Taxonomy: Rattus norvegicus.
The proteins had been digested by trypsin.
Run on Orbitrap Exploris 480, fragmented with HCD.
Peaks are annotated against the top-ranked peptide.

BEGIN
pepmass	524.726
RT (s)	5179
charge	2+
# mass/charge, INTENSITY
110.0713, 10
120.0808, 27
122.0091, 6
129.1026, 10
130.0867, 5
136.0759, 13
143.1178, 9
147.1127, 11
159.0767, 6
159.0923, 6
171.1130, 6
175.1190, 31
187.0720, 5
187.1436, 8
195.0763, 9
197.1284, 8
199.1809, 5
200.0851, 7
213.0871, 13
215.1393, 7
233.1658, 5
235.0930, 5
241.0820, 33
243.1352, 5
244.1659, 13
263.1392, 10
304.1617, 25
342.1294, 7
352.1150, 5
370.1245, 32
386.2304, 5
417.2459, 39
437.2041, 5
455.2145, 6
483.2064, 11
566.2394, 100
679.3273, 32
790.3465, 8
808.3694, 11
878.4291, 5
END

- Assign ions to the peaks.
  - y1, 175.1190
- a2, 213.0871
- int. EL-CO, 215.1393
- b2, 241.0820
- int. EL, 243.1352
- y2, 304.1617
- a3, 342.1294
- b3-H2O, 352.1150
- b3, 370.1245
- y3, 417.2459
- a4, 455.2145
- b4, 483.2064
- y4, 566.2394
- y5, 679.3273
- y6, 808.3694

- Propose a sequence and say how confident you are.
  (-17.03)-QEELC(+45.99)LER
Confidence: 99%